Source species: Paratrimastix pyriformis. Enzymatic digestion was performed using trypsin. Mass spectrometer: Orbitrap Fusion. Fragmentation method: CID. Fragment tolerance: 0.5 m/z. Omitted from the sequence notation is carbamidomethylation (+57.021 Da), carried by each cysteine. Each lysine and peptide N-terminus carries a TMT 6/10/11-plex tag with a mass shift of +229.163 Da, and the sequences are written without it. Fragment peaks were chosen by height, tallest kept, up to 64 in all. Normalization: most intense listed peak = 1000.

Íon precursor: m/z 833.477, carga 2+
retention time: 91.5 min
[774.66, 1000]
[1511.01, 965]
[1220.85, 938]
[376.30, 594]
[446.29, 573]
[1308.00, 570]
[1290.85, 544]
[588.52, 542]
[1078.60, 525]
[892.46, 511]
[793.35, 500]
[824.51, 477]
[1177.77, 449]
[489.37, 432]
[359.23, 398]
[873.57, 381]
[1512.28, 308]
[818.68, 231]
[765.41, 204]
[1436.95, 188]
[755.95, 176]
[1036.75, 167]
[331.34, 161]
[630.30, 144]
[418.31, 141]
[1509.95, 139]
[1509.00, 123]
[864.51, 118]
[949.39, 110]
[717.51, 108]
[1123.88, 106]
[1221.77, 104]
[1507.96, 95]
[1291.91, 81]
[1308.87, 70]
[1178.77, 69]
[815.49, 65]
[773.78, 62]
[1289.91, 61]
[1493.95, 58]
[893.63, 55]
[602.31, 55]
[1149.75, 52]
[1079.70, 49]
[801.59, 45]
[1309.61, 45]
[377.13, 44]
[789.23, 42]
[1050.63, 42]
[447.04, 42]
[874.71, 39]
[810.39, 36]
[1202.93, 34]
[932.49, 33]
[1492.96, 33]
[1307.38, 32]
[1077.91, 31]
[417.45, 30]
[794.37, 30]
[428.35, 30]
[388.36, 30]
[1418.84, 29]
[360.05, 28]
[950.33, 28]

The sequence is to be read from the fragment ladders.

The 2+ precursor at m/z 833.477 corresponds to a neutral mass of 1664.939 Da.

y series, C-terminal end first, starting from the mass of water plus a proton (19.018):
y1 376.30: +357.28 = K(+229.16)
y2 489.37: +113.07 = L/I
y3 588.52: +99.15 = V
y4 717.51: +128.99 = E
y5 774.66: +57.15 = G
y6 873.57: +98.91 = V
y7 1036.75: +163.18 = Y
y8 1123.88: +87.13 = S
y9 1220.85: +96.97 = P
y10 1308.00: +87.15 = S
The gap from the last y ion to the whole peptide (MH+) is 357.95, which corresponds to E with the terminal +229.16

The b series goes from the N-terminus, and its starting value is a proton (1.007):
b1 359.23: +358.22 = E with the terminal +229.16
b2 446.29: +87.06 = S
b4 630.30: +184.01 = a gap that fits A + L/I, or P + S (order open)
b5 793.35: +163.05 = Y
b6 892.46: +99.11 = V
b7 949.39: +56.93 = G
b8 1078.60: +129.21 = E
b9 1177.77: +99.17 = V
b10 1290.85: +113.08 = L/I
Gap between the last b ion and the whole peptide (MH+, less water): 357.09 = K(+229.16)

Peptide: ESPSYVGEVIK | calculated mass: 1664.939 Da. Note that the steps do not separate L from I.

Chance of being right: 99%
Peaks accounted for: 331.34 a1, 359.23 b1, 360.05 b1 13C, 376.30 y1, 377.13 y1 13C, 418.31 a2, 428.35 b2-H2O, 446.29 b2, 489.37 y2, 588.52 y3, 602.31 a4, 630.30 b4, 717.51 y4, 765.41 a5, 774.66 y5, 793.35 b5, 794.37 b5 13C, 824.51 parent-H2O²⁺, 864.51 a6, 873.57 y6, 874.71 y6 13C, 892.46 b6, 893.63 b6 13C, 949.39 b7, 950.33 b7 13C, 1036.75 y7, 1050.63 a8, 1078.60 b8, 1079.70 b8 13C, 1123.88 y8, 1149.75 a9, 1177.77 b9, 1178.77 b9 13C, 1202.93 y9-H2O, 1220.85 y9, 1221.77 y9 13C, 1289.91 y10-H2O, 1290.85 b10, 1291.91 b10 13C, 1308.00 y10, 1308.87 y10 13C